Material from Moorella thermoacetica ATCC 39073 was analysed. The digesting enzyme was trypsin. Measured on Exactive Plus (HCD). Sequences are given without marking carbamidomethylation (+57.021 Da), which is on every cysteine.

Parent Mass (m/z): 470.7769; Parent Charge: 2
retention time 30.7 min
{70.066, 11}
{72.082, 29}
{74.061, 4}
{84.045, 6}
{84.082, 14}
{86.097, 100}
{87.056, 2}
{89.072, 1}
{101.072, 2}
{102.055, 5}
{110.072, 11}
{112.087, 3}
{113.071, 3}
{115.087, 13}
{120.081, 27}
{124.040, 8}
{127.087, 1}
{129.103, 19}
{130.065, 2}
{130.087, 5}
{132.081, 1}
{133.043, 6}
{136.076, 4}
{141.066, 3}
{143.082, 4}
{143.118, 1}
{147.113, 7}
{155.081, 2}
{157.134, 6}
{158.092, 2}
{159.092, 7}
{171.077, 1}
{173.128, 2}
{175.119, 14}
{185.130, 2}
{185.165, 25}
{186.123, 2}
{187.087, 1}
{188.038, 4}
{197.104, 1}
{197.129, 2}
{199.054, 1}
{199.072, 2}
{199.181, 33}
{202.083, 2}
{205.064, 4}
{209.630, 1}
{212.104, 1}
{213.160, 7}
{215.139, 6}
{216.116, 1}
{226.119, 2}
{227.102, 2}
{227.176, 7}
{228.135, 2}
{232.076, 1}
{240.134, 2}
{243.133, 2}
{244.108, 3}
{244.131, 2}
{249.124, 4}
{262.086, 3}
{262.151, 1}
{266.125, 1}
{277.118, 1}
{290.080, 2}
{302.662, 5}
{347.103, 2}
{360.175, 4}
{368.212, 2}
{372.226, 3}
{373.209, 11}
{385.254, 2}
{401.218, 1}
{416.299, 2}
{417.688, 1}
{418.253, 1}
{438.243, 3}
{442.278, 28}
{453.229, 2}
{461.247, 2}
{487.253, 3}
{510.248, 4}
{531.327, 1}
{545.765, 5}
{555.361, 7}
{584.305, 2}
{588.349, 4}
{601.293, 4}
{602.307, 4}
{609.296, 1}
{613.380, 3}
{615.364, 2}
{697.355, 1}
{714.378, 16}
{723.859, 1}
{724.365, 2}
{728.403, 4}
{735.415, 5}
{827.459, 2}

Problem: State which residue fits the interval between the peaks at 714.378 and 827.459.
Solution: The distance between the peaks is 113.081, which fits the residue mass of leucine or isoleucine (L/I), 113.084.

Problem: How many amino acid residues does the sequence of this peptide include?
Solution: Peptide length = 8 residues.

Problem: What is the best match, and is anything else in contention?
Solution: LILNNPEK
Match probability: 99%

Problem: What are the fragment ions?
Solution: imm(P) = 70.066, imm(E-H2O) = 84.045, imm(K-NH3) = 84.082, imm(L/I) = 86.097, imm(N) = 87.056, imm(E) = 102.055, y_1-H2O = 129.103, y_1-NH3 = 130.087, y_1 = 147.113, a_2 = 199.181, b_2 = 227.176, y_4²⁺ = 244.131, y_3 = 373.209, y_4 = 487.253, y_5 = 601.293, y_6-NH3 = 697.355, y_6 = 714.378, y_7 = 827.459